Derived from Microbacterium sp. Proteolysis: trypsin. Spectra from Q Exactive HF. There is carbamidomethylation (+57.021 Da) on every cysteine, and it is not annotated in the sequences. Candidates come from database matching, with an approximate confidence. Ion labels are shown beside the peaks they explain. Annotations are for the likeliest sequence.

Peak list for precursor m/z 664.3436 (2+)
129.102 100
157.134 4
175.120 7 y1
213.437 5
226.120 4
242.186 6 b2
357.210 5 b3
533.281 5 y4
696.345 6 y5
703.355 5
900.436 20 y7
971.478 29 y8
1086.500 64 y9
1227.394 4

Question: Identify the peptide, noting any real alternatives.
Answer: IKDAGFYWATR
Probability correct: 99%
Other contenders: -

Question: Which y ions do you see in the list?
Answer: y1, y4, y5, y7, y8 and y9.

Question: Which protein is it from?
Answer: DNA-directed RNA polymerase subunit beta' (rpoC, A0A147F9T3, Microbacterium testaceum), residues 699 to 709 (other genes whose proteins hold it: 1).

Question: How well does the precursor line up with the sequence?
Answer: m/z (calc) = 664.3433; error = +0.4 ppm.